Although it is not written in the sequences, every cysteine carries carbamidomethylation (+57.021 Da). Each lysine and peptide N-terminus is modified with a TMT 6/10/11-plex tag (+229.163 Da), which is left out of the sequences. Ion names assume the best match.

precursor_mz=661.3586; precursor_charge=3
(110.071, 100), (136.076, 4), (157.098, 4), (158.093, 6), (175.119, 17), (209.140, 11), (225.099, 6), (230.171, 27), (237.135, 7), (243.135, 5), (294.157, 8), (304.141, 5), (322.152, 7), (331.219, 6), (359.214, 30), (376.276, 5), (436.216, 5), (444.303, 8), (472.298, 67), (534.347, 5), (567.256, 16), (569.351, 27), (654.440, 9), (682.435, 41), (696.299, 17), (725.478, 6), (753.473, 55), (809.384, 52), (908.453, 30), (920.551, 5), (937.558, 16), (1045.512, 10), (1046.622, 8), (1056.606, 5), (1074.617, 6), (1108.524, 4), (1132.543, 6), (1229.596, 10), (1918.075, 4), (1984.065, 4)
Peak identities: 110.071 -> immonium H; 158.093 -> y1-NH3+; 175.119 -> y1+; 209.140 -> internal HV-CO; 225.099 -> internal SH; 230.171 -> whole tag; 237.135 -> internal HV; 243.135 -> internal IE; 304.141 -> internal PSH-H2O; 322.152 -> internal PSH; 331.219 -> a1+; 359.214 -> b1+; 436.216 -> y4+; 444.303 -> a2+; 472.298 -> b2+; 567.256 -> y5+; 569.351 -> b3+; 654.440 -> a4+; 682.435 -> b4+; 696.299 -> y6+; 725.478 -> a5+; 753.473 -> b5+; 809.384 -> y7+; 908.453 -> y8+; 937.558 -> b7+; 1045.512 -> y9+; 1046.622 -> a8+; 1056.606 -> b8-H2O+; 1074.617 -> b8+; 1132.543 -> y10+; 1229.596 -> y11+
Likeliest peptide: ELPIAPSHVIEMSSSR, probability 99%
Elemental formula: C83[13C]4H145N22[15N]O27S
Monoisotopic mass: 1981.0506 Da
Matched intensity: 93%
Protein: RNA-binding protein 33 (RBM33, Q96EV2)
Organism: Homo sapiens
Precursor neutral mass: 1981.054 Da

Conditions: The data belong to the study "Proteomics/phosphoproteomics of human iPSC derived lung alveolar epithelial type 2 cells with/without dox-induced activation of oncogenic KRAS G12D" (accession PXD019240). The sample material stems from Homo sapiens. Sample details: strain: iPSC line with NKX2-1 GFP and SFTPC tdTomato reporters; material: iPSC-derived alveolar epithelial type 2 cells; genotype: doxycycline-inducible KRAS G12D in AAVS1; extract: whole proteome; tmt mix: doxycycline vs vehicle. Enzyme: trypsin. Mass spectrometer used: Q Exactive HF-X. The peak lists were processed by MaxQuant, which moves fragments of known charge to their 1+ m/z.